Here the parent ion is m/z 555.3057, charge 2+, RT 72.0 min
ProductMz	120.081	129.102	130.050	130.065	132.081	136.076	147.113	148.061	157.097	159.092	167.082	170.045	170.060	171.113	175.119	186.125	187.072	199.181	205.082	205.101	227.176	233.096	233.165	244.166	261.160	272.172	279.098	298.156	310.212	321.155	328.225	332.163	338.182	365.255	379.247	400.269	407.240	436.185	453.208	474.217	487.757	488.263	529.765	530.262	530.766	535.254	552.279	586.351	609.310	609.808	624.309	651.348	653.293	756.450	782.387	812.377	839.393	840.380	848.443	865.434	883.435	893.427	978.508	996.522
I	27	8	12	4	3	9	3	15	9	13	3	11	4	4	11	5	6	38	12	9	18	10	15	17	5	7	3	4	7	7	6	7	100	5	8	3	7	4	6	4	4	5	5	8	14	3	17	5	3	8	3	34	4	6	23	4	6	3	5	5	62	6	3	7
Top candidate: LLTMVVDYR
ID confidence: very high, 99%
Chemical formula: C50H84N12O14S
Monoisotopic mass: 1108.5951 Da
Precursor error: +1.6 ppm
Peak labels:
136.076  immonium Y
175.119  y1
199.181  a2
205.101  internal TM-CO
227.176  b2
233.096  internal TM
279.098  internal DY
310.212  b3-H2O
321.155  y2-NH3
328.225  b3
332.163  internal TMV
338.182  y2
436.185  y3-NH3
453.208  y3
535.254  y4-NH3
552.279  y4
651.348  y5
782.387  y6
883.435  y7
978.508  y8-H2O
996.522  y8

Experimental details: The biological material was derived from Homo sapiens. Sample conditions: strain: HCA2-hTert; material: primary fibroblasts; genotype: ATG5 knockout; treatment: heavy SILAC labeling (13C6 Arg, 13C6 Lys); time: 0 days of labeling; medium: SILAC MEM with 15% dialyzed FBS; setting: confluent quiescent culture. Fragmentation used: HCD.